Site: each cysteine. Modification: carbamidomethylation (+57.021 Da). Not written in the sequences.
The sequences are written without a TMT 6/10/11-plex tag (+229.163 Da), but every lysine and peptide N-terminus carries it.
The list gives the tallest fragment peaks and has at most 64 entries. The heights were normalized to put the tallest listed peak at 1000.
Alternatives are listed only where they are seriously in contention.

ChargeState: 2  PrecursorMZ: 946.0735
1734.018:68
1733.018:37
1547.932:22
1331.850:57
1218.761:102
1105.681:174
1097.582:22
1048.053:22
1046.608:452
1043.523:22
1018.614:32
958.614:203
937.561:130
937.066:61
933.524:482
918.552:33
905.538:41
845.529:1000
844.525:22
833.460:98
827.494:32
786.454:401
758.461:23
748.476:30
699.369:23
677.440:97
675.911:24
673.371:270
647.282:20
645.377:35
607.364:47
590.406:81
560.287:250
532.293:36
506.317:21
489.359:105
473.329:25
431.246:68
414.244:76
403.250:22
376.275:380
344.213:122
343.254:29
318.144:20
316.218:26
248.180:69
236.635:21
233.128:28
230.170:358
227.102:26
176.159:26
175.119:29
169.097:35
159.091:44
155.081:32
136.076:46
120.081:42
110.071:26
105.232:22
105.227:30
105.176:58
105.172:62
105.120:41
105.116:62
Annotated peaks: 376.28 [y1 +K], 489.36 [y2 +L], 590.41 [y3 +T], 677.44 [y4 +S], 748.48 [y5 +A], 845.53 [y6 +P], 958.61 [y7 +I], 1105.68 [y8 +F], 1218.76 [y9 +L], 1331.85 [y10 +L], 1547.93 [y12 +SE], 344.21 [b1 +N], 431.25 [b2 +S], 560.29 [b3 +E], 673.37 [b4 +L], 786.45 [b5 +L], 933.52 [b6 +F], 1046.61 [b7 +I], 316.22 [a1], 403.25 [a2], 532.29 [a3], 645.38 [a4], 758.46 [a5], 1018.61 [a7], 937.07 [precursor-18^2], 937.56 [precursor-17^2], 169.10 [internal PA], 120.08 [imm F], 230.17 [whole tag]
Plausible peptides:
- NSELLFIPASTLK	99%
Mods: only the fixed ones
Error: +4.9 ppm
Bond coverage: 12 of 12
Taxon: Oceanidesulfovibrio marinus

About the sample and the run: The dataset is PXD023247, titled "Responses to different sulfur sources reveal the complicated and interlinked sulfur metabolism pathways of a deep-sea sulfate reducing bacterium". The sample originates from Oceanidesulfovibrio marinus. Recorded for this sample: run type: fraction series; strain: CS1; material: cells. Enzyme: trypsin. Measured on Q Exactive Plus (HCD).